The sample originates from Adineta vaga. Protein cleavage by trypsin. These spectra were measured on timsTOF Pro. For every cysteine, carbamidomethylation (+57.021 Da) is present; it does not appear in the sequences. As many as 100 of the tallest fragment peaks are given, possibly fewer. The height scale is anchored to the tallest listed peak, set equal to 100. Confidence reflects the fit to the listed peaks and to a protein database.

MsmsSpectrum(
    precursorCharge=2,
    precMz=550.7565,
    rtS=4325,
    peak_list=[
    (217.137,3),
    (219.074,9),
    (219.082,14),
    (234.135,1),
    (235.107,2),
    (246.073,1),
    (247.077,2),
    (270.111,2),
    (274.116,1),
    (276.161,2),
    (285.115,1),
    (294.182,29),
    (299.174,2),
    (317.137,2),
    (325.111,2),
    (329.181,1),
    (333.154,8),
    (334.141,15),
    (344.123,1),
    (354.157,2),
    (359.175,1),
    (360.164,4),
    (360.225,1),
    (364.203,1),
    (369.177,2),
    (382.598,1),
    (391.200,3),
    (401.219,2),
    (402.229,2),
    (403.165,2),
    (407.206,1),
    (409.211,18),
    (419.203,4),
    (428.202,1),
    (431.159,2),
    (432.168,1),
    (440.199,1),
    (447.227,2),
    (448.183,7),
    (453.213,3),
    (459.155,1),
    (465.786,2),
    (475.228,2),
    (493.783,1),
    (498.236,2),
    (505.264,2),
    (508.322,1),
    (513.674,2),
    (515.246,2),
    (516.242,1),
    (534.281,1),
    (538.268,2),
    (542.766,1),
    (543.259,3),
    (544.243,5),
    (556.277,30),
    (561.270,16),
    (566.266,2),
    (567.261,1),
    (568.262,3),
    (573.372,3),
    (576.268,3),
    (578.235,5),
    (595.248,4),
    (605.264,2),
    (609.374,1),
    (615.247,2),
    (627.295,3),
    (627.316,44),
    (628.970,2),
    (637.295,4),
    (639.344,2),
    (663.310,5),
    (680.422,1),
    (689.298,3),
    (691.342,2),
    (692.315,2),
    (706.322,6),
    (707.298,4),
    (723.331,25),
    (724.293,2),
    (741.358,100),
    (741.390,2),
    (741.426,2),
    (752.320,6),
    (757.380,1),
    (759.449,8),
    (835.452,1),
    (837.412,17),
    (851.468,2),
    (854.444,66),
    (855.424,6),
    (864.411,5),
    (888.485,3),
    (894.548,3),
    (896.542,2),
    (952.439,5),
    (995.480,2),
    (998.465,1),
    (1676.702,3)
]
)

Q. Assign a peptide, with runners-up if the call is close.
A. DMLNAFDFK
Estimated probability: 99%

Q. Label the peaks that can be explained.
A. 294.182 = y2, 409.211 = y3, 556.277 = y4, 627.316 = y5, 741.358 = y6, 854.444 = y7, 247.077 = b2, 360.164 = b3, 692.315 = b6, 391.200 = y3-H2O, 538.268 = y4-H2O, 837.412 = y7-NH3, 219.082 = a2, 299.174 = LNA internal, 334.141 = AFD internal, 359.175 = MLN internal, 448.183 = NAFD internal